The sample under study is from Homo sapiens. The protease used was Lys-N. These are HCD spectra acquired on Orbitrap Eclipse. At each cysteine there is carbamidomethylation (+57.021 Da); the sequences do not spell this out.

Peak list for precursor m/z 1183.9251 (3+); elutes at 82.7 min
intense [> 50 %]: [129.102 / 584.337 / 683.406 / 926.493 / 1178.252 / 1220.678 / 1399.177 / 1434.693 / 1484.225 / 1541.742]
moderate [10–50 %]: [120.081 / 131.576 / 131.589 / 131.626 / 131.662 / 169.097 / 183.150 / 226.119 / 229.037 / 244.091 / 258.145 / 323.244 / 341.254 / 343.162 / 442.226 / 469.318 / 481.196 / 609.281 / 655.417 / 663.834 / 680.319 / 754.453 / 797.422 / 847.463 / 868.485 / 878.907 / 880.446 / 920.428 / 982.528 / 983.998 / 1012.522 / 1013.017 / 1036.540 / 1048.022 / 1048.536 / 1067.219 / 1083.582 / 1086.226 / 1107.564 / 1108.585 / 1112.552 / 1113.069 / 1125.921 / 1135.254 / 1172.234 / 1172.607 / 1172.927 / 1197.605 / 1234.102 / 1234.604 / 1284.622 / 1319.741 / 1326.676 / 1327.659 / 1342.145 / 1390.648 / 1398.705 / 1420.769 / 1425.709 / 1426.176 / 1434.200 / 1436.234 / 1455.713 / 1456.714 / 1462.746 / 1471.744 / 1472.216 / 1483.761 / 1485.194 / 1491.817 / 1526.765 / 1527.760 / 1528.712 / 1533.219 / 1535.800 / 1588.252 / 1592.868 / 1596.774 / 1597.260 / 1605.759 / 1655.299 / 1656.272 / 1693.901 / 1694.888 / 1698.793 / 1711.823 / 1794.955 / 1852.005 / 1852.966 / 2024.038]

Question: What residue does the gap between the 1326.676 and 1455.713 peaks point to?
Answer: Here the gap is 129.037, a match for glutamate (E) with its residue mass of 129.043.

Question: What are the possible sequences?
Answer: KLVQDVANNTNEEAGDGTTTATVLARSIAKEGFE
P(correct): 99%

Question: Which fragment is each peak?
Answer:
120.08  F immonium
244.09  internal QD
258.15  internal KE
323.24  b3-H2O
341.25  b3
343.16  internal VQD
442.23  internal VQDV
469.32  b4
481.20  y4
584.34  b5
609.28  y5
655.42  a6
663.83  b12^2
680.32  y6
683.41  b6
754.45  b7
847.46  y16^2
868.49  b8
880.45  y8
920.43  b18-NH3^2
926.49  y18^2
982.53  b9
984.00  y19^2
1012.52  y20^2
1013.02  y20^2+i
1036.54  y9
1048.02  y21^2
1083.58  b10
1107.56  y10
1112.55  y22^2
1178.25  parent-NH3^3
1197.61  b11
1220.68  y11
1234.10  y24^2
1234.60  y24^2+i
1284.62  y25^2
1319.74  y12
1326.68  b12
1420.77  y13
1434.20  y28^2
1455.71  b13
1456.71  b13+i
1462.75  b29-NH3^2
1491.82  y14
1526.77  b14
1527.76  b14+i
1592.87  y15
1596.77  y31-NH3^2
1693.90  y16
1698.79  b16
1794.96  y17
1852.01  y18
2024.04  y20

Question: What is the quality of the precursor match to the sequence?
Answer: m/z calculated: 1183.9271. Resulting error: -1.7 ppm.

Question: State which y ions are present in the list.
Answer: y4, y5, y6, y8, y9, y10, y11, y12, y13, y14, y15, y16, y17, y18, y19, y20, y21, y22, y24, y25 and y28.

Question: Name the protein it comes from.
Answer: 60 kDa heat shock protein, mitochondrial (HSPD1, P10809), residues 96 to 129.

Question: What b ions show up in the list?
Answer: b3, b4, b5, b6, b7, b8, b9, b10, b11, b12, b13, b14 and b16.